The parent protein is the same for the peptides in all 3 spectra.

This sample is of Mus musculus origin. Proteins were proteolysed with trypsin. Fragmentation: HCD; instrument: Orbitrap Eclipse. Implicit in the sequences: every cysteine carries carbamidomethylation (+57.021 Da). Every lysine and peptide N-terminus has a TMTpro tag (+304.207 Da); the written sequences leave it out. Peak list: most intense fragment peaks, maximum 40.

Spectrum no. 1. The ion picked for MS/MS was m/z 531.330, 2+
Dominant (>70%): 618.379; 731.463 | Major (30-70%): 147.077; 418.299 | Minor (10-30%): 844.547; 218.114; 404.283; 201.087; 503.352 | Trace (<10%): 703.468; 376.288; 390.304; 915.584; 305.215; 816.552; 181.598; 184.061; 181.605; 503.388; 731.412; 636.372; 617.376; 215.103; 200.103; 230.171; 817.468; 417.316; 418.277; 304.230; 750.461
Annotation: 618.379 -> b3+, 731.463 -> b4+, 147.077 -> y1+, 844.547 -> b5+, 218.114 -> y2+, 404.283 -> b1+, 201.087 -> y2-NH3+, 503.352 -> b2+, 703.468 -> a4+, 376.288 -> a1+, 915.584 -> b6+, 305.215 -> whole tag, 816.552 -> a5+, 215.103 -> int(VD), 200.103 -> y2-H2O+
Hits:
  VVDLLAQ: high

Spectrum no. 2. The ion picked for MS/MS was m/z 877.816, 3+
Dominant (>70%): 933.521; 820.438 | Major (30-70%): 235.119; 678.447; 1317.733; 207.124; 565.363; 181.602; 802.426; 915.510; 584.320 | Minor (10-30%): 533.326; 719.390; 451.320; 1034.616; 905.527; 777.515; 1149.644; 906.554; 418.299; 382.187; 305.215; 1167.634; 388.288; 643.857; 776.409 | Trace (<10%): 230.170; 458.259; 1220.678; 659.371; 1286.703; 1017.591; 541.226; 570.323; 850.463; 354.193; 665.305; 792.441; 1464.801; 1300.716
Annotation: 933.521 -> b6+, 820.438 -> b5+, 235.119 -> int(PH), 678.447 -> y3+, 1317.733 -> y9+, 207.124 -> int(PH-CO), 565.363 -> y2+, 802.426 -> b5-H2O+, 915.510 -> b6-H2O+, 584.320 -> b8++, 533.326 -> b2+, 719.390 -> b4+, 451.320 -> y1+, 1034.616 -> y6+, 905.527 -> a6+, 777.515 -> y4+, 1149.644 -> y7+, 906.554 -> y5+, 418.299 -> b1+, 382.187 -> int(PHF), 305.215 -> whole tag, 1167.634 -> b8+, 1220.678 -> y8+, 659.371 -> y9++, 1017.591 -> y6-NH3+, 541.226 -> int(PAN(deam)QE), 665.305 -> int(PHFPAN(deam)), 792.441 -> a5+, 1464.801 -> y10+, 1300.716 -> y9-NH3+
Hits:
  LDGETIPHFPAN(deam)QEVLNK: high

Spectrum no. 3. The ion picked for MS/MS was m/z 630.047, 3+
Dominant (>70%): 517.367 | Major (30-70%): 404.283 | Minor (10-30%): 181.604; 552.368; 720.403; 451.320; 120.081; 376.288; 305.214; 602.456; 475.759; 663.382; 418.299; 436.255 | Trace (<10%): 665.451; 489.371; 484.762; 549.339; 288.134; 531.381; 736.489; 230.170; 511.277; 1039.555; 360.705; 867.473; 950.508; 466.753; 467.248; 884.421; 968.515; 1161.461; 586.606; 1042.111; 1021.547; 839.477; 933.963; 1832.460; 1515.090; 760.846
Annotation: 552.368 -> y2+, 720.403 -> b4+, 451.320 -> y1+, 120.081 -> imm(F), 305.214 -> whole tag, 663.382 -> b3+, 436.255 -> b1+, 665.451 -> y3+, 549.339 -> b2+, 736.489 -> y4+, 1039.555 -> b7+, 867.473 -> b5+, 950.508 -> b6-H2O+, 968.515 -> b6+, 1021.547 -> b7-H2O+, 839.477 -> a5+
Hits:
  MINGFTALALTK: high

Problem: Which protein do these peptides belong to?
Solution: Adenylosuccinate synthetase isozyme 2 (Adss2, P46664).

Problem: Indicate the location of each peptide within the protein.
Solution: VVDLLAQ (46-52), MINGFTALALTK (351-362), LDGETIPHFPANQEVLNK (380-397).

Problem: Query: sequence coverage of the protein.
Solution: 37 out of 456 residues (8%).